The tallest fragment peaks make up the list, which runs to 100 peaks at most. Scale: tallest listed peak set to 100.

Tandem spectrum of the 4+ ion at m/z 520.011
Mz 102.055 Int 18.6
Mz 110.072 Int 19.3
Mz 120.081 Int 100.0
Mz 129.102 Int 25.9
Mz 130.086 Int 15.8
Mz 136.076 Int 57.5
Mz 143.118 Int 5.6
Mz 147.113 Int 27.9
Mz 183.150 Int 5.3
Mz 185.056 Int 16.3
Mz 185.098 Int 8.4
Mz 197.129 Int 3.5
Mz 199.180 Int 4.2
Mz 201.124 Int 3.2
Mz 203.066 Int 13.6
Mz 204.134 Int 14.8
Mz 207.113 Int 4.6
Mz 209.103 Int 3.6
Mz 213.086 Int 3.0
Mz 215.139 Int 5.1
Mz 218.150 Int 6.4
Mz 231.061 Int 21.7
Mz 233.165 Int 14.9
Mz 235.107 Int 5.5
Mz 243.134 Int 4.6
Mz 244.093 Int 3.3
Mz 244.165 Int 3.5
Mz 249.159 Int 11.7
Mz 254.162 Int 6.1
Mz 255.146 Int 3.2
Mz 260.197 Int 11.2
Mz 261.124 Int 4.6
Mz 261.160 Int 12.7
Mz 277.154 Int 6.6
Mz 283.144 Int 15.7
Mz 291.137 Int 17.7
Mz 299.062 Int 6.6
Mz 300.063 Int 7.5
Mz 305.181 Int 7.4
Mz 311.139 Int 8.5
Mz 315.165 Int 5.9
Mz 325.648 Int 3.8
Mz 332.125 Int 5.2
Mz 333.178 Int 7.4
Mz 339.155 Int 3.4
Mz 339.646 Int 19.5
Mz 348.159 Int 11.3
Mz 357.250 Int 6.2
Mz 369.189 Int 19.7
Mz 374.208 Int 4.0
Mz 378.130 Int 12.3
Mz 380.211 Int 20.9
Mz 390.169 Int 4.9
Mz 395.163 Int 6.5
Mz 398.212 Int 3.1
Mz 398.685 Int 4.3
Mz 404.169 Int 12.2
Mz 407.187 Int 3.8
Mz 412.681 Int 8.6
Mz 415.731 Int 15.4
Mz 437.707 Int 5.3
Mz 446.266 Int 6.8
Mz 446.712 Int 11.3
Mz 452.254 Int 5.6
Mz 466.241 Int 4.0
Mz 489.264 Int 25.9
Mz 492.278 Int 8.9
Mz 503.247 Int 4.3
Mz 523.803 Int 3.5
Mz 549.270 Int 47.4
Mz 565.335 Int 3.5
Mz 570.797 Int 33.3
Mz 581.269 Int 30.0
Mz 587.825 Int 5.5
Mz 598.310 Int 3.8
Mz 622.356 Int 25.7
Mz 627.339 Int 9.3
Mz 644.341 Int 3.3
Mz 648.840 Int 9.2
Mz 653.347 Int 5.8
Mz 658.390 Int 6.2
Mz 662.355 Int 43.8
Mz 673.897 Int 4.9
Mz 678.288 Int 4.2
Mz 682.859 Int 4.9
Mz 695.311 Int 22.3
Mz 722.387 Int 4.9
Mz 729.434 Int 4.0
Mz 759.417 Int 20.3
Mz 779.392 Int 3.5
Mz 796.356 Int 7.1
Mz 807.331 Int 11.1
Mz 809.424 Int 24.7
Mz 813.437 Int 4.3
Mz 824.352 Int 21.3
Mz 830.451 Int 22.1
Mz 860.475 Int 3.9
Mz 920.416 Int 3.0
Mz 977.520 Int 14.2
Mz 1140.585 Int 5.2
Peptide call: PRDPDNELYFAHGLFSAK (prob. 99%)
Elemental formula: C95H137N25O28
Monoisotopic mass: 2076.0065 Da
Matched intensity: 66%
Source protein: PI-PLC X domain-containing protein 3 (Plcxd3, Q8BLJ3)
Residues: 103-120
Species: Mus musculus
Measured neutral mass: 2076.015 Da
Residues the ladder does not order: P1-R2
Ion assignments:
ion	m/z
E immonium	102.055
H immonium	110.072
F immonium	120.081
y1-H2O	129.102
y1-NH3	130.086
Y immonium	136.076
y1	147.113
b3++	185.098
y2-NH3	201.124
internal-FS-CO	207.113
internal-AH	209.103
internal-DP	213.086
internal-EL-CO	215.139
y2	218.150
internal-LF-CO	233.165
internal-FS	235.107
internal-EL	243.134
internal-NE	244.093
internal-LY-CO	249.159
b2	254.162
internal-LF	261.160
internal-LY	277.154
internal-YF-CO	283.144
b5++	291.137
y3	305.181
internal-YF	311.139
b6-H2O++	339.155
b6-NH3++	339.646
b6++	348.159
b3	369.189
y7++	380.211
b7-NH3++	404.169
b7++	412.681
y8++	415.731
y4	452.254
b4	466.241
y9++	489.264
y5	565.335
y10++	570.797
b5	581.269
y6	622.356
y11++	627.339
b6-NH3	678.288
y12-H2O++	682.859
b6	695.311
y7	759.417
a7	796.356
b7-NH3	807.331
b7	824.352
y8	830.451
b8-NH3	920.416
y9	977.520
y10	1140.585

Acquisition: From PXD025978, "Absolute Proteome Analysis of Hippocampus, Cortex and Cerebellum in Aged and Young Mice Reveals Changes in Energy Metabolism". Organism(s): Mus musculus. The peptides come from proteins digested with trypsin. Setup: Q Exactive HF, HCD.